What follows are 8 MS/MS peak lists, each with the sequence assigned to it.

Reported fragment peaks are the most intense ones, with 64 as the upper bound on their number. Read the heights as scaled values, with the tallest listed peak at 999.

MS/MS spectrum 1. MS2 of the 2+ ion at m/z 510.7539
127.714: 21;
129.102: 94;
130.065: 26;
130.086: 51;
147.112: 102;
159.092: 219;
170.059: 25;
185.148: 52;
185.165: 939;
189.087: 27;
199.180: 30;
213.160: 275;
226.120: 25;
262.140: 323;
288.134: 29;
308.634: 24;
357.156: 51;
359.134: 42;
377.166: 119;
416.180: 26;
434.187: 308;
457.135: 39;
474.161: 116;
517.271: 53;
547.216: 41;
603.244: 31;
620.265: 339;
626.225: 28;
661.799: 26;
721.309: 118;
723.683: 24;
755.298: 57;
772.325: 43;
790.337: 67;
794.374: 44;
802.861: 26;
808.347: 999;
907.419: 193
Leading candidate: IVSTWGDDK
Chance of being right: 0.99
Calculated mass: 1019.4924 Da
Matched intensity: 87%
Residues whose order the peaks leave open: none
Peak assignments: 129.102 y1-H2O, 130.086 y1-NH3, 147.112 y1, 159.092 immonium W, 185.165 a2, 189.087 internal ST, 213.160 b2, 262.140 y2, 288.134 internal TW, 359.134 internal WGD, 377.166 y3, 416.180 y4-H2O, 434.187 y4, 474.161 internal WGDD, 603.244 y5-NH3, 620.265 y5, 721.309 y6, 790.337 y7-H2O, 808.347 y7, 907.419 y8

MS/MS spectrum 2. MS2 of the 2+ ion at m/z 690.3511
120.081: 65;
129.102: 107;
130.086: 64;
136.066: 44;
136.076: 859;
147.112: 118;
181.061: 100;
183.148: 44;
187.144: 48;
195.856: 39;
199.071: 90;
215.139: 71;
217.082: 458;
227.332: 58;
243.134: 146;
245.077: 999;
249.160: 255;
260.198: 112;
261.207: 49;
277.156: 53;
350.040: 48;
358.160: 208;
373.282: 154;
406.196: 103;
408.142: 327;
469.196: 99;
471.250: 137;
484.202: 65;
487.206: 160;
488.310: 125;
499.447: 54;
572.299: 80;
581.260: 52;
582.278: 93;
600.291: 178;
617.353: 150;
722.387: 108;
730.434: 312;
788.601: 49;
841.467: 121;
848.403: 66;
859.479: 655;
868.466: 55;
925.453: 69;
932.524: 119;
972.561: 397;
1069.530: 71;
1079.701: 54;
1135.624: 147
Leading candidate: DEYIEIEDLLK
Chance of being right: 0.99
Calculated mass: 1378.6868 Da
Matched intensity: 76%
Residues whose order the peaks leave open: D1-E2
Peak assignments: 129.102 y1-H2O, 130.086 y1-NH3, 136.076 immonium Y, 147.112 y1, 215.139 internal IE-CO, 217.082 a2, 243.134 internal IE, 245.077 b2, 249.160 internal YI-CO, 260.198 y2, 277.156 internal YI, 358.160 internal IED, 373.282 y3, 406.196 internal EYI, 408.142 b3, 487.206 internal EIED, 488.310 y4, 617.353 y5, 730.434 y6, 841.467 y7-H2O, 859.479 y7, 972.561 y8, 1135.624 y9

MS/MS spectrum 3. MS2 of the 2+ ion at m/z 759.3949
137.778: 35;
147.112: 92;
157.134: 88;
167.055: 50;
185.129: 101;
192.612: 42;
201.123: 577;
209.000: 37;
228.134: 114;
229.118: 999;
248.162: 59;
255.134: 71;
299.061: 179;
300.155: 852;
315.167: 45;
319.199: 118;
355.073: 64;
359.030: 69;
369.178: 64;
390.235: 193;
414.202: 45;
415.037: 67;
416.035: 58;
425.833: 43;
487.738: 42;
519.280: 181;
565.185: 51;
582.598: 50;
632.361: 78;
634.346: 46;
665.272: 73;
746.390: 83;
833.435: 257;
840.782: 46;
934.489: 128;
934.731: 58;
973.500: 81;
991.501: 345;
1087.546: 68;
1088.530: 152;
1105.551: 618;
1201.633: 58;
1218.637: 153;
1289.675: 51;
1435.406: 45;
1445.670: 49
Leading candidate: DLALNGTSNIEAATK
Chance of being right: 0.99
Calculated mass: 1516.7733 Da
Matched intensity: 81%
Residues whose order the peaks leave open: D1-L2
Peak assignments: 147.112 y1, 157.134 internal LA-CO, 185.129 internal LA, 201.123 a2, 228.134 internal LN, 229.118 b2, 248.162 y2, 300.155 b3, 315.167 internal SNI, 319.199 y3, 390.235 y4, 487.738 y10-NH3++, 519.280 y5, 632.361 y6, 746.390 y7, 833.435 y8, 934.489 y9, 973.500 y10-H2O, 991.501 y10, 1087.546 y11-H2O, 1088.530 y11-NH3, 1105.551 y11, 1218.637 y12, 1289.675 y13

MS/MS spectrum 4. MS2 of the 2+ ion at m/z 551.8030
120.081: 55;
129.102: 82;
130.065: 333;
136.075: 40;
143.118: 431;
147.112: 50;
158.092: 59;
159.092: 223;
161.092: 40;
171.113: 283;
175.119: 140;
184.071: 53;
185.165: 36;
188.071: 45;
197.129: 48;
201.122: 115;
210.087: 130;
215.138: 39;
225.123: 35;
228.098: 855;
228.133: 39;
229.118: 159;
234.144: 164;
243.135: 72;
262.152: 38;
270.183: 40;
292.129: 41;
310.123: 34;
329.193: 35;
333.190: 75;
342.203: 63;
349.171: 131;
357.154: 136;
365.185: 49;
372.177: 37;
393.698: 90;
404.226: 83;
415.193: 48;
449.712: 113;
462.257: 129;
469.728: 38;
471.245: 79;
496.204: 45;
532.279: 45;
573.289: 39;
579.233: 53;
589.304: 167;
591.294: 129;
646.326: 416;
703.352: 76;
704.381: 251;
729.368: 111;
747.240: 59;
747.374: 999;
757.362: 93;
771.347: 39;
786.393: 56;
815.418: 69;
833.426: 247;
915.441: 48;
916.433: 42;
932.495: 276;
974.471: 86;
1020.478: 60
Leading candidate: AVVELELDSK
Chance of being right: 0.99
Calculated mass: 1101.5918 Da
Matched intensity: 31%
Residues whose order the peaks leave open: A1-V2
Peak assignments: 129.102 y1-H2O, 143.118 a2, 147.112 y1, 171.113 b2, 234.144 y2, 270.183 b3, 342.203 internal VEL, 349.171 y3, 372.177 internal ELE, 462.257 y4, 471.245 internal VELE, 573.289 y5-H2O, 591.294 y5, 704.381 y6, 815.418 y7-H2O, 833.426 y7, 932.495 y8

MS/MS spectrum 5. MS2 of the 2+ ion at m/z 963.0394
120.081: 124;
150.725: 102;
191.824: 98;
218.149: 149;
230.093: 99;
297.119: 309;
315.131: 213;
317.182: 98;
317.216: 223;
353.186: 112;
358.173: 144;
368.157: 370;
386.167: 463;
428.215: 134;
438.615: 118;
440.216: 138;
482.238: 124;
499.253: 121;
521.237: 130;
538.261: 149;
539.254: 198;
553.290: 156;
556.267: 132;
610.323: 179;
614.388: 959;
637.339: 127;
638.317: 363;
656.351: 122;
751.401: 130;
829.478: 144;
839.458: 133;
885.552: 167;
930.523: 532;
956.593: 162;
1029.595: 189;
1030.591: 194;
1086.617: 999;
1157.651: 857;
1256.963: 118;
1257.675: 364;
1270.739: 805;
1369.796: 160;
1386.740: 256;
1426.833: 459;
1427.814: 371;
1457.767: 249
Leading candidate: EANALGVLAGVTTNPSLVAK
Chance of being right: 0.99
Calculated mass: 1924.0629 Da
Matched intensity: 71%
Residues whose order the peaks leave open: E1-N3, T13-N14, P15-L17, A19-K20
Peak assignments: 218.149 y2, 297.119 b3-H2O, 315.131 b3, 317.216 y3, 358.173 a4, 368.157 b4-H2O, 386.167 b4, 499.253 b5, 538.261 b6-H2O, 539.254 b6-NH3, 556.267 b6, 614.388 y6, 637.339 b7-H2O, 638.317 b7-NH3, 751.401 b8-NH3, 829.478 y8, 839.458 b9, 930.523 y9, 1029.595 y10, 1030.591 y10 13C, 1086.617 y11, 1157.651 y12, 1270.739 y13, 1369.796 y14, 1426.833 y15

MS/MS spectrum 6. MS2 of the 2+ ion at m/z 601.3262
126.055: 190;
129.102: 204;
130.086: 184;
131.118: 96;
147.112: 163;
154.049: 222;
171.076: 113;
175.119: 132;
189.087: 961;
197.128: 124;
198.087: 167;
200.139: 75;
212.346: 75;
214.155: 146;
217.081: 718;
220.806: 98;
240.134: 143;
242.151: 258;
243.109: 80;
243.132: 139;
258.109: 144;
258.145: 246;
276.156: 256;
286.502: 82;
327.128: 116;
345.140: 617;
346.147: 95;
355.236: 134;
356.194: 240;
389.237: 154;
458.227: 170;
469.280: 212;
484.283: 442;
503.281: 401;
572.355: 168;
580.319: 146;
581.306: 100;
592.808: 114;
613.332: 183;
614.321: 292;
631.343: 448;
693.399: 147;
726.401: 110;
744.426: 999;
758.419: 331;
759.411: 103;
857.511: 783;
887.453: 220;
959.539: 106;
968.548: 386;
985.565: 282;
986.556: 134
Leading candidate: SEQLLQNIEK
Chance of being right: 0.99
Calculated mass: 1200.6350 Da
Matched intensity: 74%
Residues whose order the peaks leave open: S1-E2
Peak assignments: 129.102 y1-H2O, 130.086 y1-NH3, 147.112 y1, 189.087 a2, 214.155 internal QL-CO, 217.081 b2, 242.151 internal QL, 243.109 internal QN, 243.132 internal IE, 258.109 internal EQ, 258.145 y2-H2O, 276.156 y2, 327.128 b3-H2O, 345.140 b3, 355.236 internal QLL, 356.194 internal LQN, 389.237 y3, 458.227 b4, 484.283 y8-H2O++, 503.281 y4, 592.808 precursor-NH3++, 613.332 y5-H2O, 614.321 y5-NH3, 631.343 y5, 726.401 y6-H2O, 744.426 y6, 857.511 y7, 968.548 y8-NH3, 985.565 y8

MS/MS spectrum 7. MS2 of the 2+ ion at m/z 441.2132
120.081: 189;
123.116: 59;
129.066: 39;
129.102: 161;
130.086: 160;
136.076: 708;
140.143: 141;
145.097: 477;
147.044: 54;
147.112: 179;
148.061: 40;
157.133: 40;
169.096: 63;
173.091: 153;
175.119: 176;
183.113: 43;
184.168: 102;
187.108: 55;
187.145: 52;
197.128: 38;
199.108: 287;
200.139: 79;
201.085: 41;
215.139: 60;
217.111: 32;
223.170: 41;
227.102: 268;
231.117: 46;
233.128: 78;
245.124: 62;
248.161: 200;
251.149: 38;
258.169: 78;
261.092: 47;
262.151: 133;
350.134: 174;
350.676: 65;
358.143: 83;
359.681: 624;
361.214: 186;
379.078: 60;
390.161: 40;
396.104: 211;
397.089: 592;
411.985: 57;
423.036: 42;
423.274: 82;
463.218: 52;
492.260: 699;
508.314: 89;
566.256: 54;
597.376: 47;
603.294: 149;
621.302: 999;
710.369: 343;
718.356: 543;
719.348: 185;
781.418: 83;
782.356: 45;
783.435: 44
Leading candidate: YPEMVSR
Chance of being right: 0.99
Calculated mass: 880.4113 Da
Matched intensity: 53%
Source protein: Mast cell carboxypeptidase A (CPA3, P15088)
Residues whose order the peaks leave open: none
Peak assignments: 136.076 immonium Y, 169.096 internal VS-H2O, 175.119 y1, 187.108 internal VS, 199.108 internal PE-CO, 227.102 internal PE, 231.117 internal MV, 233.128 a2, 245.124 y2-NH3, 261.092 internal EM, 262.151 y2, 350.676 y6-H2O++, 358.143 internal PEM, 359.681 y6++, 361.214 y3, 390.161 b3, 492.260 y4, 603.294 y5-H2O, 621.302 y5, 718.356 y6

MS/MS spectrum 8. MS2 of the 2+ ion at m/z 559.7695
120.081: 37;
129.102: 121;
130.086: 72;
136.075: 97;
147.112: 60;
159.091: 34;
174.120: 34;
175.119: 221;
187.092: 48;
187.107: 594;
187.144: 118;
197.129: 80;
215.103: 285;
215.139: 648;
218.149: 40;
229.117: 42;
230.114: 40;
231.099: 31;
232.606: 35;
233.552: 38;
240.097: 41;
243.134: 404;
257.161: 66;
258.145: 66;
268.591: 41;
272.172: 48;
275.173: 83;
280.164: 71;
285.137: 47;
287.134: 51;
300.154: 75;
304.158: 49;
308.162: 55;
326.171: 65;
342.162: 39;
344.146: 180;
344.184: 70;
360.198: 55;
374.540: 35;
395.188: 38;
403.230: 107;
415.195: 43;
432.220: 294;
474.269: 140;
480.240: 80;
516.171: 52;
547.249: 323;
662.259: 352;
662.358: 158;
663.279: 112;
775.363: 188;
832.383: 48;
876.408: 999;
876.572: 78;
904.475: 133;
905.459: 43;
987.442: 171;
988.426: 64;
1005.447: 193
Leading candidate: IETLDDQER
Chance of being right: 0.99
Calculated mass: 1117.5251 Da
Matched intensity: 52%
Residues whose order the peaks leave open: L4-D5
Peak assignments: 175.119 y1, 215.139 a2, 229.117 internal LD, 231.099 internal ET, 243.134 b2, 287.134 y2-NH3, 304.158 y2, 326.171 b3-H2O, 344.146 internal LDD, 344.184 b3, 415.195 y3-NH3, 432.220 y3, 547.249 y4, 775.363 y6, 876.408 y7, 987.442 y8-H2O, 988.426 y8-NH3, 1005.447 y8

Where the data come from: Digestion was done with trypsin. Note that the data were acquired on Q Exactive HF with HCD fragmentation.